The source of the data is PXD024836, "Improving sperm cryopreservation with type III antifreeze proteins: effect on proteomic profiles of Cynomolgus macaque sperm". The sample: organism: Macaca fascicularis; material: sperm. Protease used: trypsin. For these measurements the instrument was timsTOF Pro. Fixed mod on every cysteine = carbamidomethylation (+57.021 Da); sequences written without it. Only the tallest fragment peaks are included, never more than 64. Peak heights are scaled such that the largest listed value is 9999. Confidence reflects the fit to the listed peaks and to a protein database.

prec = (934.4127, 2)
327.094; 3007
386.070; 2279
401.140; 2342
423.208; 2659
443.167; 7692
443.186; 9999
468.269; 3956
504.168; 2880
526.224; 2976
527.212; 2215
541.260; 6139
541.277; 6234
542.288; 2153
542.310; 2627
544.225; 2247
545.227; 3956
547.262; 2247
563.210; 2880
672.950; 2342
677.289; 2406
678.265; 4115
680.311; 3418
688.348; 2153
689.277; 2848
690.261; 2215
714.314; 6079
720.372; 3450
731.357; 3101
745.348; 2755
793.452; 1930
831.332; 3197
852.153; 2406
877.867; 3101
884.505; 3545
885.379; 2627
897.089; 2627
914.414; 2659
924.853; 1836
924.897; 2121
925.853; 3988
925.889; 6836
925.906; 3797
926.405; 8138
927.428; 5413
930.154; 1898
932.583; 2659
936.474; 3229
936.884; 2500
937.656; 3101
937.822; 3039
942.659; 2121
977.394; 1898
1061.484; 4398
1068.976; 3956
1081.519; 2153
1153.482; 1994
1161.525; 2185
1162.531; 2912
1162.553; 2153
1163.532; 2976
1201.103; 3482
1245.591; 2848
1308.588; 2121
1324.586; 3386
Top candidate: VNNDTYTGEWFTHQR
Confidence: 80%
Runners-up: something unlisted (prob. 20%)
Marked peaks: 443.186 b4, 926.405 precursor-NH3^2+ M+1, 541.277 y4, 925.906 precursor-NH3^2+, 1324.586 y10, 526.224 b5-H2O, 1163.532 y9 M+2, 1162.531 y9 M+1, 689.277 b6-H2O, 423.208 y3-NH3, 544.225 b5, 690.261 b6-NH3, 1161.525 y9, 688.348 y5